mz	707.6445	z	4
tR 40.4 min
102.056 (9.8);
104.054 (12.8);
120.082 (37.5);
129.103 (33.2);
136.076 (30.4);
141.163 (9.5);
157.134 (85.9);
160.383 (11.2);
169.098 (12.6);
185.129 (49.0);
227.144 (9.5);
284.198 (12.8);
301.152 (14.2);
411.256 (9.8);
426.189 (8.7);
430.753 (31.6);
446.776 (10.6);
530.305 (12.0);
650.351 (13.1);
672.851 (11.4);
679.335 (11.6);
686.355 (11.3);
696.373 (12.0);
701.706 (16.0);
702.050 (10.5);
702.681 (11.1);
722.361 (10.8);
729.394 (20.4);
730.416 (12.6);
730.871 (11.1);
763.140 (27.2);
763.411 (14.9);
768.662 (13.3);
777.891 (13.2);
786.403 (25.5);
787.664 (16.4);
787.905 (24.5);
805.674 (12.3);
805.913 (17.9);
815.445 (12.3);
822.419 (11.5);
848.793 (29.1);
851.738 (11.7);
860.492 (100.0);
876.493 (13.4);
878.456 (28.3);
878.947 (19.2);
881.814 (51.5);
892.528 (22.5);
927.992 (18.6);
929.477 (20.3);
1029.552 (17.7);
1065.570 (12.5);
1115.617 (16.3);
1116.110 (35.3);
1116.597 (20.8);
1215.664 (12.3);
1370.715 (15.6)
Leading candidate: ALVNSITAEKERWEQVLPLVQEFK
Confidence: highly likely
PTMs: none
Error: +7.4 ppm
Matched intensity: 52%
Bonds covered: 9 of 23
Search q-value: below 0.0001
Protein match: Pterin binding enzyme (DEACI_0769, A0A8S0Y358)
Protein positions: 92-115
Species: Acididesulfobacillus acetoxydans
Neutral mass: 2826.549 Da
Fragment assignments: 102.056 [Imm-E], 120.082 [Imm-F], 129.103 [y1-H2O], 157.134 [a2], 185.129 [b2], 284.198 [b3], 301.152 [int(VNS)], 430.753 [y7^2], 650.351 [y5], 805.913 [b14-NH3^2], 848.793 [y21^3], 860.492 [y7], 878.456 [b15^2], 881.814 [y22^3], 927.992 [b16^2], 1029.552 [y16^2], 1115.617 [y18^2], 1116.110 [y18^2 isotope], 1215.664 [y20^2]

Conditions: The sample was sourced from Acididesulfobacillus acetoxydans. The sample: strain: DSM 29876; material: cells; medium: anoxic basal medium with glycerol and yeast extract; time: mid-exponential phase; treatment: sulfate as electron acceptor (20 mM sulfate). For digestion, trypsin was used. The mass spectrometer used was Orbitrap Exploris 480, with HCD as the fragmentation method.